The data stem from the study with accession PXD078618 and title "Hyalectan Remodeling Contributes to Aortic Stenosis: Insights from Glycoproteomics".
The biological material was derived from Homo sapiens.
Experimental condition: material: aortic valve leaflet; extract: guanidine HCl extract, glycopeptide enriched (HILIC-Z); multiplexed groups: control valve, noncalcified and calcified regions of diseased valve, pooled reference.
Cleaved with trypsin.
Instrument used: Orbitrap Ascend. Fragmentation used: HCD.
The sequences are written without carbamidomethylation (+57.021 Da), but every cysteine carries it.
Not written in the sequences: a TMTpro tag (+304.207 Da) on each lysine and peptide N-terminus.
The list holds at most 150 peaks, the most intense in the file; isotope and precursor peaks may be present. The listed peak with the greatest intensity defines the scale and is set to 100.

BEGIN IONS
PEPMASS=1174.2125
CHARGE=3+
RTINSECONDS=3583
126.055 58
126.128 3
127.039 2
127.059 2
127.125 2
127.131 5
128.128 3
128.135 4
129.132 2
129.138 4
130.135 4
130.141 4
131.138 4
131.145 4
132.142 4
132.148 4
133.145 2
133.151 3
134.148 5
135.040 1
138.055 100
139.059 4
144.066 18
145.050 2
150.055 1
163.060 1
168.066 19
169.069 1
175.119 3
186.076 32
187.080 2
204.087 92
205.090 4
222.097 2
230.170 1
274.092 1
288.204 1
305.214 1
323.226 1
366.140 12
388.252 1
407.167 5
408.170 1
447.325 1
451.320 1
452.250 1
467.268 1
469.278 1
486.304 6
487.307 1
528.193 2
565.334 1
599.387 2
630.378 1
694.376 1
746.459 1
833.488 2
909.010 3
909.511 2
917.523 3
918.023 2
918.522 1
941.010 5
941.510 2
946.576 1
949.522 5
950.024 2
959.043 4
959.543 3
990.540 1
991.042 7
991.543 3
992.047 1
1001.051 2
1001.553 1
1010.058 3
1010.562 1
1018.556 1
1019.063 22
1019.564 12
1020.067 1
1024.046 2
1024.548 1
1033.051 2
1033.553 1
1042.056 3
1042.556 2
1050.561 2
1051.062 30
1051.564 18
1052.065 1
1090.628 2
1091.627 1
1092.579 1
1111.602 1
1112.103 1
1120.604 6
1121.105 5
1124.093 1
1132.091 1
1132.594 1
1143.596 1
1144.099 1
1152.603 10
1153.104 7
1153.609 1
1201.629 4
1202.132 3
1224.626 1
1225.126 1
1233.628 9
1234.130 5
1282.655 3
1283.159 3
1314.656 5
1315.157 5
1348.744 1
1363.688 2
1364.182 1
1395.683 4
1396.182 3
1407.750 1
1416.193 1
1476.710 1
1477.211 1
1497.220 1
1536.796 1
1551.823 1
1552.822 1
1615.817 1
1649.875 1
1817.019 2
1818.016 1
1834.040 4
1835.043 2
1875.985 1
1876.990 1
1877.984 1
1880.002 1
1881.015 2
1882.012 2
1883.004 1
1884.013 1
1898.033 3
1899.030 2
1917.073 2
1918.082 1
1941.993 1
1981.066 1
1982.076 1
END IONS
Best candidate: M[+15.9949]IENGSLSFLPTLR plus an N-glycan near 1623 Da; its composition is open, probability 90%
Observed mass: 3519.616 Da
Fragment ions: reporter ion 126.13; reporter ion 127.13; reporter ion 127.13; reporter ion 128.13; reporter ion 128.14; reporter ion 129.13; reporter ion 129.14; reporter ion 130.14; reporter ion 130.14; reporter ion 131.14; reporter ion 131.15; reporter ion 132.14; reporter ion 132.15; reporter ion 133.15; reporter ion 133.15; reporter ion 134.15; HexNAc fragment oxonium 138.06; HexNAc fragment oxonium M+1 139.06; HexNAc fragment oxonium 144.07; HexNAc-2H2O oxonium 168.07; HexNAc-2H2O oxonium M+1 169.07; y1 175.12; HexNAc-H2O oxonium 186.08; HexNAc-H2O oxonium M+1 187.08; HexNAc oxonium 204.09; HexNAc oxonium M+1 205.09; whole tag 305.21; HexHexNAc oxonium 366.14; b1 452.25; y4-NH3 469.28; y4 486.30; y4 M+1 487.31; Hex2HexNAc oxonium 528.19; y5 599.39; b3-CH4SO 630.38; b3 694.38; y7 833.49; Y0^2 949.52; Y0^2 M+1 950.02; b7-CH4SO 1001.55; Y1^2 1051.06; Y1^2 M+1 1051.56; Y1^2 M+2 1052.07; y10 1090.63; y10 M+1 1091.63; Y3^2 1233.63; Y3^2 M+1 1234.13; Y4^2 1314.66; Y4^2 M+1 1315.16; b10-CH4SO 1348.74; Y5^2 1395.68; Y5^2 M+1 1396.18; Y0 1898.03; Y0 M+1 1899.03